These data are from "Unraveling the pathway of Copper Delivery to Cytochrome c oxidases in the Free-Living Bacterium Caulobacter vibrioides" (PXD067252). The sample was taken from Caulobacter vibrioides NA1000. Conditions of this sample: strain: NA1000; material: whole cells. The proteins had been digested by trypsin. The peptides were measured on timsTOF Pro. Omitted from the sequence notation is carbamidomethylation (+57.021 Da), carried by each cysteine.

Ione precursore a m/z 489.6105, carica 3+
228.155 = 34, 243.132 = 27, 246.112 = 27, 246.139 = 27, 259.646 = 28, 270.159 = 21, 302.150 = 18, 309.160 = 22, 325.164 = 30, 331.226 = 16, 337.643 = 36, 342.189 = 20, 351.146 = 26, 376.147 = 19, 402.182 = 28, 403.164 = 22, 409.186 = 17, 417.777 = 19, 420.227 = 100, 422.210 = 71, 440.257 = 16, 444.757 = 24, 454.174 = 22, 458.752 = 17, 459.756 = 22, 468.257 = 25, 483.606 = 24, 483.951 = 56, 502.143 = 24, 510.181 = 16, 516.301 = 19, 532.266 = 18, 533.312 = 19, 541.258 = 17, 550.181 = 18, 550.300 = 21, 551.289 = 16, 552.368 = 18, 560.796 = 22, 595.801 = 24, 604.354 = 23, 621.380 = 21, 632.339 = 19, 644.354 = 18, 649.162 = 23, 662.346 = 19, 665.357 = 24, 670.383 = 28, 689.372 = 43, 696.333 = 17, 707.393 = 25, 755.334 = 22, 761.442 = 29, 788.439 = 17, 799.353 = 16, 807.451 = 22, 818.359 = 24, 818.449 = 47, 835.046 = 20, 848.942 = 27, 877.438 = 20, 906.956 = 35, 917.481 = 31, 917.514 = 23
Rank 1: QGRPPLGVEICLK
Confidence: 90%
Next best: none
Error: +1.5 ppm; Organism: Caulobacter vibrioides; Order not fixed by the main ion series: Q1-R3, P4-L6, G7-E9, C11-K13
Fragment annotation: {"259.646": "b(5)-H2O²⁺", "325.164": "b(3)-NH3", "342.189": "b(3)", "403.164": "int. EIC", "420.227": "y(3)", "422.210": "b(4)-NH3", "458.752": "b(9)-H2O²⁺", "483.606": "precursor-H2O³⁺", "533.312": "y(4)", "595.801": "b(11)-NH3²⁺", "689.372": "b(7)-NH3", "788.439": "b(8)-NH3", "818.449": "y(7)", "917.481": "b(9)-NH3"}